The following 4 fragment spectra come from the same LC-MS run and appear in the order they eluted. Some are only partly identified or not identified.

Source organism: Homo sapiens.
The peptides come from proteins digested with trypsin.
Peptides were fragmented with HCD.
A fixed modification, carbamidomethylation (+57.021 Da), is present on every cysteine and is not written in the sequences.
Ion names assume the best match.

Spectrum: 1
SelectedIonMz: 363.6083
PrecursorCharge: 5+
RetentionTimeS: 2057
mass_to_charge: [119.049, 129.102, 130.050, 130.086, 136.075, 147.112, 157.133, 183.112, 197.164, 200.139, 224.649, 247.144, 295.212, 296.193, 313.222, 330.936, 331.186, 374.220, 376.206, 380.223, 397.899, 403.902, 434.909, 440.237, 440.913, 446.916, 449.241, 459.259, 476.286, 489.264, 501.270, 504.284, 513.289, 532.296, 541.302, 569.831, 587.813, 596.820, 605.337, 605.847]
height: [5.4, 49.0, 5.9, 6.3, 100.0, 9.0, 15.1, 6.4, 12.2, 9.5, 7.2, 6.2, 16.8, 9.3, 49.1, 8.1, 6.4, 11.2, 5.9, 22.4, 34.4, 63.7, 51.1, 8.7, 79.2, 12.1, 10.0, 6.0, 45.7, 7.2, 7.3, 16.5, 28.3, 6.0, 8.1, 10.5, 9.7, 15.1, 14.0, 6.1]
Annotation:
ion	m/z
y1	147.112
y7²⁺	449.241
y8²⁺	513.289
y9²⁺	569.831
y9³⁺	380.223
y10³⁺	403.902
y11³⁺	446.916
y12³⁺	501.270
b2	200.139
b3	313.222
b4	476.286
y1-H2O	129.102
y1-NH3	130.086
y6-NH3²⁺	376.206
y7-H2O²⁺	440.237
y8-H2O²⁺	504.284
b2-NH3	183.112
b3-H2O	295.212
b3-NH3	296.193
b4-NH3	459.259
imm Y	136.075
Match: KALYEALKENEKLHK
Conf.: 0.99
Mods: none
Formula: C82H136N22O24
Bonds covered: 8 of 14
Protein match: Geminin (GMNN, O75496)
Precursor neutral mass: 1813.005 Da

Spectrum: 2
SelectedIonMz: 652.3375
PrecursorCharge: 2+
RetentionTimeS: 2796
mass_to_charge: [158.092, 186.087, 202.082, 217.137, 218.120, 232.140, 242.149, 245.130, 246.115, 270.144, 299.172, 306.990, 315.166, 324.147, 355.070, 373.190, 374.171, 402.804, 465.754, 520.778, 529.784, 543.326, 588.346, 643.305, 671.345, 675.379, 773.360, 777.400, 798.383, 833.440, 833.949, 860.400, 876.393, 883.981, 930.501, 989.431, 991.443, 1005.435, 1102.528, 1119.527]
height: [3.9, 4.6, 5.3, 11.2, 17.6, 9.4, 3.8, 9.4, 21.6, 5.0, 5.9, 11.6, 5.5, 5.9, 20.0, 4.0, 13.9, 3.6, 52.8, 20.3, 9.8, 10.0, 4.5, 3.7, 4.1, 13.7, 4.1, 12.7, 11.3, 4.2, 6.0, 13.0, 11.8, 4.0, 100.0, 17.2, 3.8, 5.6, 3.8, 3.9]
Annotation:
ion	m/z
y2	232.140
y6	588.346
y7	675.379
y9	833.440
y10	930.501
y10²⁺	465.754
b2	245.130
b3	374.171
b8	773.360
y1-NH3	158.092
a2	217.137
Match: MIQ[+0.9840]PSASGSLVGR
Conf.: 0.80
Close rivals: MIQPSASGSLVGR via the M+1 peak - 0.15
Deamidation and a 13C precursor both add about 1 Da.
Protein match: Geminin (GMNN, O75496)
Precursor neutral mass: 1302.660 Da

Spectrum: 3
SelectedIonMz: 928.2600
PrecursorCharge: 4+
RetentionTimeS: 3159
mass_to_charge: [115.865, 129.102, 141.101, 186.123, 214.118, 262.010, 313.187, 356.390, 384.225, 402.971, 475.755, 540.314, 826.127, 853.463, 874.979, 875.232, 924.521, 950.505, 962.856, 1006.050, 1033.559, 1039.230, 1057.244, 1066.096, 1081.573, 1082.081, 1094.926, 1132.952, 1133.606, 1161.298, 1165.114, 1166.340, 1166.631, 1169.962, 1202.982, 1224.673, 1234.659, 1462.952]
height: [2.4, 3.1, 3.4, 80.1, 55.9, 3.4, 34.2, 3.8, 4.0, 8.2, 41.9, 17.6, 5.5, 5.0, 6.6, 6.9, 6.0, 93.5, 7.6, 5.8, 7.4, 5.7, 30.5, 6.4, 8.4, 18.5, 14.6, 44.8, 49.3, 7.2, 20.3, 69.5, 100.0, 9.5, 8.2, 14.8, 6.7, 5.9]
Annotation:
ion	m/z
y8	853.463
y9	950.505
y9²⁺	475.755
y12	1234.659
y23²⁺	1165.114
y31³⁺	1057.244
y32³⁺	1094.926
y33³⁺	1132.952
b2	214.118
b3	313.187
b5	540.314
y1-H2O	129.102
b18-H2O²⁺	924.521
a2	186.123
VNLG internal	384.225
Match: NVVNLGNLVIESKPAPGYTPNVVVGQVPPGTNHISK via the M+1 peak
Conf.: 0.50
Close rivals: NVVNLGN[+0.9840]LVIESKPAPGYTPNVVVGQVPPGTNHISK - 0.05
Precursor neutral mass: 3709.011 Da (M+1 peak)

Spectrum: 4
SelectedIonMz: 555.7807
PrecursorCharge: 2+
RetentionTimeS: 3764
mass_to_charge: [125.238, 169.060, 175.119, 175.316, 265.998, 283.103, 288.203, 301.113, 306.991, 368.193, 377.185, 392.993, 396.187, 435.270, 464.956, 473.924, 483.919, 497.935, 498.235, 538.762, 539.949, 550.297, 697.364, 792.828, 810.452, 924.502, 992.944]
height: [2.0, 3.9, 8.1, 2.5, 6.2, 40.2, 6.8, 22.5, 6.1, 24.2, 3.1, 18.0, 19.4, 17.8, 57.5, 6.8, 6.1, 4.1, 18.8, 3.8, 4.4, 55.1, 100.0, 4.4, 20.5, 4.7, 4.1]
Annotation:
ion	m/z
y1	175.119
y2	288.203
y3	435.270
y4	550.297
y5	697.364
y6	810.452
y7	924.502
b3	301.113
b2-H2O	169.060
b3-H2O	283.103
b4-H2O	396.187
Match: Q[+0.9840]GNLFDFLR
Conf.: 0.95
Mods: deamidation on Q1
Formula: C51H75N13O15
Bonds covered: 7 of 8
Protein match: 5'-nucleotidase domain-containing protein 2 (NT5DC2, Q9H857)
Precursor neutral mass: 1109.547 Da